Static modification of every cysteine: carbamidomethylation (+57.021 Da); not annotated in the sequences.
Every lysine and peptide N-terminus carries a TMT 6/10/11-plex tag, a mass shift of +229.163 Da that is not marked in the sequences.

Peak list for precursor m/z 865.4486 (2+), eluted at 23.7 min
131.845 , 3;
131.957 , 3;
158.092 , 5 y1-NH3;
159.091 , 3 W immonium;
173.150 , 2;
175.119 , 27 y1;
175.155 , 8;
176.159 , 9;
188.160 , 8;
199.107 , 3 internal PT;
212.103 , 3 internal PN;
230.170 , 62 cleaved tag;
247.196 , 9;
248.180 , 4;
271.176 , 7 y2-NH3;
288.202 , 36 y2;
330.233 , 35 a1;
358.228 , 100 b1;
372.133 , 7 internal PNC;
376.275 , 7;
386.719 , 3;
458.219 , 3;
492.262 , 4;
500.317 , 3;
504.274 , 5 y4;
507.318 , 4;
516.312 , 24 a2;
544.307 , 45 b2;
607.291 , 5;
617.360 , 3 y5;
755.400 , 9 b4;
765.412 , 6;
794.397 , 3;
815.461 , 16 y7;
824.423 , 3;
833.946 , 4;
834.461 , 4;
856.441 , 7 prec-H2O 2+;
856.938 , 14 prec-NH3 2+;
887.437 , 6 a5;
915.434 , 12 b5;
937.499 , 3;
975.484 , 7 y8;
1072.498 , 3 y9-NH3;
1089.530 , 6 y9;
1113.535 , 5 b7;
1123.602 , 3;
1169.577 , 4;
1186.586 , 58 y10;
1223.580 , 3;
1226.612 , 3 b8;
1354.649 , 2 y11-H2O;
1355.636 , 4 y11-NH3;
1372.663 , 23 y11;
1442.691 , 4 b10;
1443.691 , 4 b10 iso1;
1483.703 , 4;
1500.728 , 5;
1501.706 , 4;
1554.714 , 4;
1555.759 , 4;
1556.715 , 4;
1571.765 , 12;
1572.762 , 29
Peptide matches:
1. QWPNCPTISEIR, high
Precursor mass error: +0.4 ppm
Matched intensity: 76%
Bond coverage: 9 of 11
Precursor neutral mass: 1728.883 Da
Order not fixed by the main ion series: P6-T7, S9-E10

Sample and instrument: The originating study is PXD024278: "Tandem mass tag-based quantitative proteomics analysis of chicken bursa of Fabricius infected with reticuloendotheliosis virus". Species sampled: Gallus gallus. The sample: strain: specific-pathogen-free chicken; material: bursa of Fabricius; fraction: 5. Digestion protease: trypsin. MS2 spectra: HCD, acquired on Q Exactive Plus.